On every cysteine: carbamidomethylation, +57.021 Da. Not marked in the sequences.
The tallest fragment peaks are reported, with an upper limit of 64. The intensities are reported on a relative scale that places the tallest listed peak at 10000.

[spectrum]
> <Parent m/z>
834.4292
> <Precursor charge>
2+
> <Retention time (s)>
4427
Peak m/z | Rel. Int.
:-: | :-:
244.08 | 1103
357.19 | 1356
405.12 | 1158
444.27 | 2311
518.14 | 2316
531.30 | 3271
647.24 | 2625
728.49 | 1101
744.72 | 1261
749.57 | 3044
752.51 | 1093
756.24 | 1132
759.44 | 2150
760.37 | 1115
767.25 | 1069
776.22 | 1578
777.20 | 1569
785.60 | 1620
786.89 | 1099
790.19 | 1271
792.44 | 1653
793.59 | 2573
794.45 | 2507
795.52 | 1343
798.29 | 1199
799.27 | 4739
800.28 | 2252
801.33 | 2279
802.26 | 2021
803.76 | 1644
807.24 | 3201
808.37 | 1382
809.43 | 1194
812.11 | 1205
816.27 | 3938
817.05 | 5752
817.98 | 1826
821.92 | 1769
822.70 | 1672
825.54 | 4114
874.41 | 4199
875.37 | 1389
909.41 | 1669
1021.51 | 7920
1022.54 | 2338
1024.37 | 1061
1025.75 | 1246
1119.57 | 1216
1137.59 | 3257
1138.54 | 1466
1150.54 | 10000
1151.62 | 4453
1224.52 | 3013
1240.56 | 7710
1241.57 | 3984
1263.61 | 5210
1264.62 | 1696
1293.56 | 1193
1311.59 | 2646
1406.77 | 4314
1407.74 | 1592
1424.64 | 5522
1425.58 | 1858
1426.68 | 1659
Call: GIAYIEFDDISSLPK
ID confidence: 0.99
Other contenders: nothing close
Calculated monoisotopic mass: 1666.8454 Da | Intensity explained: 53% | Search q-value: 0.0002 | Order not fixed by the main ion series: G1-I2, P14-K15
Fragment annotation: 1150.54 (y10), 1021.51 (y9), 1424.64 (b13), 1263.61 (y11), 1151.62 (y10+i), 874.41 (y8), 825.54 (prec-H2O^2), 531.30 (y5), 1137.59 (b10), 749.57 (y13^2), 1224.52 (b11), 1311.59 (b12), 647.24 (b6), 1022.54 (y9+i), 518.14 (b5), 444.27 (y4), 759.44 (y7), 1425.58 (b13+i), 1264.62 (y11+i), 909.41 (b8), 1426.68 (y12), 1138.54 (b10+i), 875.37 (y8+i), 357.19 (y3), 1119.57 (b10-H2O), 1293.56 (b12-H2O), 405.12 (b4), 760.37 (y7+i), 244.08 (y2), 1024.37 (b9)

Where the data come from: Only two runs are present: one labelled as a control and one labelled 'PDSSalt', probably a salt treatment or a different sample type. Protease: trypsin. Fragmentation | CID. Expect fragment mass errors of up to 0.5 m/z.